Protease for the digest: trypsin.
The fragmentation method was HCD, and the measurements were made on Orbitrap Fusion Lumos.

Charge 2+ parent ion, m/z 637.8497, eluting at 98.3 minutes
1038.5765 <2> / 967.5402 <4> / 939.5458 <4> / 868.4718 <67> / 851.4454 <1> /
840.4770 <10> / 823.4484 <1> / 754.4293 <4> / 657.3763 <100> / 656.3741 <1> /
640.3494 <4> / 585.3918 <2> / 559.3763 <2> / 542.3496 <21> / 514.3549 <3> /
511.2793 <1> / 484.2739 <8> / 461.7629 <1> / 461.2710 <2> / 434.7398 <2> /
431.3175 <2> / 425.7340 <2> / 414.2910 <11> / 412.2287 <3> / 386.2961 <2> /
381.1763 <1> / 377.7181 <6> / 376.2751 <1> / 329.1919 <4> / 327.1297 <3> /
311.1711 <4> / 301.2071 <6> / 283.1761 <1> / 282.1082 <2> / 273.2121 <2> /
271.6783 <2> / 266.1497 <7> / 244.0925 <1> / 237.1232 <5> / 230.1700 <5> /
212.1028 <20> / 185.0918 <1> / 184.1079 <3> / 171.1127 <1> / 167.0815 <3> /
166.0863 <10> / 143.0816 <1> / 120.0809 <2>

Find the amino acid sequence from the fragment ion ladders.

The precursor is at m/z 637.8497, its charge is 2+, and its neutral mass is 1273.685 Da.

For the b series, read from the N-terminus and start from a proton (1.007):
b1 301.2071: +300.1998 = A with the terminal +229.16
b2 414.2910: +113.0839 = L/I
b3 542.3496: +128.0586 = Q
b4 657.3763: +115.0267 = D
b5 754.4293: +97.0530 = P
b6 868.4718: +114.0425 = N
b7 967.5402: +99.0684 = V
b8 1038.5765: +71.0363 = A
End of the b ladder to MH+ - H2O: 218.11 = a gap consistent with A + F

Sequence with mass gaps: (+229.16)-ALQDPNVA{218.11}. Any L could be I.

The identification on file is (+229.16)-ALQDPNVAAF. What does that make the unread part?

Gap 218.11 -> AF (218.106)
Peptide mass: 1273.687 Da (calculated).

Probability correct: 99%
Ion assignments:
  120.0809 imm(F)
  143.0816 internal-AA
  166.0863 y1
  171.1127 internal-VA
  184.1079 internal-PN-28
  212.1028 internal-PN
  230.1700 whole tag
  237.1232 y2
  244.0925 internal-QD
  273.2121 a1
  301.2071 b1
  311.1711 internal-PNV
  327.1297 internal-DPN
  386.2961 a2
  414.2910 b2
  514.3549 a3
  542.3496 b3
  640.3494 b4-17
  657.3763 b4
  754.4293 b5
  840.4770 a6
  851.4454 b6-17
  868.4718 b6
  939.5458 a7
  967.5402 b7
  1038.5765 b8